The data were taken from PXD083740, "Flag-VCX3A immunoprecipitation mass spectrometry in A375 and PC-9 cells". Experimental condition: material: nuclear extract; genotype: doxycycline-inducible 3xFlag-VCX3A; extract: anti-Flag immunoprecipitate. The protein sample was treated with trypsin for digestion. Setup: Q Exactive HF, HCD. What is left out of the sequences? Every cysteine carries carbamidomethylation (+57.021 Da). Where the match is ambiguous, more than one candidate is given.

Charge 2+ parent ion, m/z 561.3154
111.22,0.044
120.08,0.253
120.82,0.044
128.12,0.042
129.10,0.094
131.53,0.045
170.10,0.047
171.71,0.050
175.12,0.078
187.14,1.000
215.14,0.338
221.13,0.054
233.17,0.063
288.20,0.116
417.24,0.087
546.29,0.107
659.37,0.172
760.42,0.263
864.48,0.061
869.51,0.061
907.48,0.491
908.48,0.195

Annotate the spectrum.
120.08 is imm F; 175.12 is y1; 187.14 is a2; 215.14 is b2; 288.20 is y2; 417.24 is y3; 546.29 is y4; 659.37 is y5; 760.42 is y6; 907.48 is y7

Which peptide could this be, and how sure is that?
1. TLFTLEELR, 0.99

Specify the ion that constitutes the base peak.
That peak, m/z 187.14, is a2: the first 2 residues (TL), charge 1+, minus CO.

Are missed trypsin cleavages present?
The peptide contains none.

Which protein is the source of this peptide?
Unconventional myosin-Id (MYO1D, O94832), residues 686 to 694.